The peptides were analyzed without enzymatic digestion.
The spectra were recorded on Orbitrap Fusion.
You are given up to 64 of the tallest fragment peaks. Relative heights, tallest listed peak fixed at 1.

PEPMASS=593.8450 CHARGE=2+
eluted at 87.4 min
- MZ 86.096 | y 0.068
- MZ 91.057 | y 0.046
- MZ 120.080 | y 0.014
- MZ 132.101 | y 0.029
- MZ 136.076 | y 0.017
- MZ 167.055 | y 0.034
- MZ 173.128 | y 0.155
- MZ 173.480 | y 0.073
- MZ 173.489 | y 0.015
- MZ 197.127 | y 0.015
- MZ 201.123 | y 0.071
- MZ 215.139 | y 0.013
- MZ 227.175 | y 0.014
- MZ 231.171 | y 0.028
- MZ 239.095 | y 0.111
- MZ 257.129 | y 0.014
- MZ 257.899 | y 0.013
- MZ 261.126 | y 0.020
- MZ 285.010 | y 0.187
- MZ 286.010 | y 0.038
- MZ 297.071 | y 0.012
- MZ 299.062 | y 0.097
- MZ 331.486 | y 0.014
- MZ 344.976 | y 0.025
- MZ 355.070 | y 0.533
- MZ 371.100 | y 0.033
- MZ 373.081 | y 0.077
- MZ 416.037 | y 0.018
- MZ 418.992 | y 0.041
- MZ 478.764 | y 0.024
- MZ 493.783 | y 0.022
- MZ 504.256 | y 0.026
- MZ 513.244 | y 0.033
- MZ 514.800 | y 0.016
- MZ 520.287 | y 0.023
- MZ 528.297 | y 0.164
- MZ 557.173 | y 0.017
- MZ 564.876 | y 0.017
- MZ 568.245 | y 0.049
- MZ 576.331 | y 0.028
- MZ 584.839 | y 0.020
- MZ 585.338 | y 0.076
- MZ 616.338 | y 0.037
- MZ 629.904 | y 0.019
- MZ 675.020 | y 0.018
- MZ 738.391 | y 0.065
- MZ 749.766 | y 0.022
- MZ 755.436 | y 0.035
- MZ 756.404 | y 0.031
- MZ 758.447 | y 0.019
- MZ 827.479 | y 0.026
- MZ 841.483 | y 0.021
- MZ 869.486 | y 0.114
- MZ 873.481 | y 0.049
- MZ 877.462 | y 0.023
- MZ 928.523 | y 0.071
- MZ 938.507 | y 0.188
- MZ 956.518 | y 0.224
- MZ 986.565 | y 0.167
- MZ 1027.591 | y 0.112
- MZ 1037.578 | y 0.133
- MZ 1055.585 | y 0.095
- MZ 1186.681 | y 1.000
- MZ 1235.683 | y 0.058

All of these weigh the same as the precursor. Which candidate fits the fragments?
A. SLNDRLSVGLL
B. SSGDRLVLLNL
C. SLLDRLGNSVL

Best fit: C

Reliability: 0.99
Peak identities:
132.101 y1
231.171 y2
758.447 y7
873.481 y8
986.565 y9
493.783 y9++
201.123 b2
585.338 b5
755.436 b7
869.486 b8
956.518 b9
478.764 b9++
1055.585 b10
528.297 b10++
938.507 b9-H2O
1037.578 b10-H2O
173.128 a2
928.523 a9
1027.591 a10
584.839 precursor-H2O++
1186.681 precursor
86.096 immonium L/I